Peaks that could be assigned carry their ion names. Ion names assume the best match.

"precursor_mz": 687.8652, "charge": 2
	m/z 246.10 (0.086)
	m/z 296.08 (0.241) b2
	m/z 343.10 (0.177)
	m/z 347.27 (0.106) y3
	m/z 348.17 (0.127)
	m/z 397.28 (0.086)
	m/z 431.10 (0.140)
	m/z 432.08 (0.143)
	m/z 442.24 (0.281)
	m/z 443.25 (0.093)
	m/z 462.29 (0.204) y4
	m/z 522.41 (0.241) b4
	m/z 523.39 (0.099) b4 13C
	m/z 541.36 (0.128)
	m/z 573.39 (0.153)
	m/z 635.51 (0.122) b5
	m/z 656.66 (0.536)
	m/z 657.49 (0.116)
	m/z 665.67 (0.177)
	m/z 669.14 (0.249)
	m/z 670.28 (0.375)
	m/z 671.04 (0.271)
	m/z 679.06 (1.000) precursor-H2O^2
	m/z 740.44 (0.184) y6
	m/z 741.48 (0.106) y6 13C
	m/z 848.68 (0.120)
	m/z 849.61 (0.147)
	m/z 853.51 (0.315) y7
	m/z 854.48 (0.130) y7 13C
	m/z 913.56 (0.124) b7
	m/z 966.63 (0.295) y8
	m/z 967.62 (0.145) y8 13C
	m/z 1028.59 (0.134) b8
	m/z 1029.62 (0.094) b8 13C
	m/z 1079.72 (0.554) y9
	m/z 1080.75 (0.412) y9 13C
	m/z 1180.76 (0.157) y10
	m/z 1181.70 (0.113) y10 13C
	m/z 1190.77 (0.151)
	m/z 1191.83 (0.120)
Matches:
  [+57.0215]-HTLIIYDDLSK	45%
  H[+57.0215]TLIIYDDLSK	45%

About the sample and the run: In terms of species, the sample is from Populus tremula x Populus alba. Recorded for this sample: strain: INRA 717-1B4; material: leaf; extract: chitin bead affinity pull-down, SDS-PAGE gel slice in-gel tryptic digest. Digestion: trypsin. The instrument used was LTQ Orbitrap Velos. Expect fragment mass errors of up to 0.5 m/z.